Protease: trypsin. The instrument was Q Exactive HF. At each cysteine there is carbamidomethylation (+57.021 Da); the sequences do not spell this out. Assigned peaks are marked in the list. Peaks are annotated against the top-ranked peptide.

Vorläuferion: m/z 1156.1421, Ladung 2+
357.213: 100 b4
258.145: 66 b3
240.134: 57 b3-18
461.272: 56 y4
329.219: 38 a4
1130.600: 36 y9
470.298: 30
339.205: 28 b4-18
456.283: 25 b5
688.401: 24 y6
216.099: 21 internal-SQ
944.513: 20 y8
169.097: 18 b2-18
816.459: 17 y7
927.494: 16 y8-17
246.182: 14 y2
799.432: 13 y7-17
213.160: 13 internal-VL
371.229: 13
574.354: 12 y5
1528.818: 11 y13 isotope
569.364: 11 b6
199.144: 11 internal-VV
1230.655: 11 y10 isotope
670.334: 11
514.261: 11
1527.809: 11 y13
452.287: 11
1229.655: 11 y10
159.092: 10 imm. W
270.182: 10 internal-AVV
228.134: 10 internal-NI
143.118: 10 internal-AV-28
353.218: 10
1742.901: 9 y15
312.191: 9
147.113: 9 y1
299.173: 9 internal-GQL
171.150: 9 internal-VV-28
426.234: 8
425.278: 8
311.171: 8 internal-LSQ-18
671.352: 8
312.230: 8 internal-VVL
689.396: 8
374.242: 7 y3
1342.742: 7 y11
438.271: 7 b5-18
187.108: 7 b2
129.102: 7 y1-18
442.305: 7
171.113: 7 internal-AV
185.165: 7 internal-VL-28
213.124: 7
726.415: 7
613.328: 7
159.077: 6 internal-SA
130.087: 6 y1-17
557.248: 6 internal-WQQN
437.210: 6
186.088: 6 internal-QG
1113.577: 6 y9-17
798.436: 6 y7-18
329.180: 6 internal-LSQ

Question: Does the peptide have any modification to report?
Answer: Negative.

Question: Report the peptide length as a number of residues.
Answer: Number of residues: 21.

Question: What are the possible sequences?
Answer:
#1 VSAVVLSQGQLVWQQNISQVK	confident

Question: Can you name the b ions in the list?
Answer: b2, b3, b4, b5 and b6.

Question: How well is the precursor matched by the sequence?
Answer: The deviation from the calculated m/z of 1156.1421 is 0.0 ppm.

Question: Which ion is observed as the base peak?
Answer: m/z 357.213 is due to b4, that is, the first 4 residues (VSAV), charge 1+.